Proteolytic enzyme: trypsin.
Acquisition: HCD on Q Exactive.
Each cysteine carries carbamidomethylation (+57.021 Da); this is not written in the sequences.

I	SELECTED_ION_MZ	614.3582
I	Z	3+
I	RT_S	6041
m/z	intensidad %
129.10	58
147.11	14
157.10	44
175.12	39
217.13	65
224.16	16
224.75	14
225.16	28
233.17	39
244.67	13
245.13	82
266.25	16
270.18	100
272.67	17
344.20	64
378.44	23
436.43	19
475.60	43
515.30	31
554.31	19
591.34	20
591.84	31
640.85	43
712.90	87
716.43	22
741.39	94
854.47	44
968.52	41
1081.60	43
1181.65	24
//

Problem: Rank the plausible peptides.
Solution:
1. GVLFPFVLNLPEKPDR (probable)

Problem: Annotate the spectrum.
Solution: {"175.12": "y1 +R", "515.30": "y4 +KPD", "741.39": "y6 +PE", "854.47": "y7 +L", "968.52": "y8 +N", "1081.60": "y9 +L", "712.90": "y12++ +PFV", "157.10": "b2 +GV", "270.18": "b3 +L", "129.10": "a2", "217.13": "int FP-CO", "245.13": "int FP", "344.20": "int PFV"}

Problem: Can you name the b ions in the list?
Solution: b2 and b3.

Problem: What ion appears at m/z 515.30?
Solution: Identity of m/z 515.30: y4 - the last 4 residues (KPDR), charge 1+.

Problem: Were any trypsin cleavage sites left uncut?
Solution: Count: 0.

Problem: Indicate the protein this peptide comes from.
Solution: Kelch repeat and BTB domain-containing protein 11 (Kbtbd11, Q8BNW9), residues 612 to 627.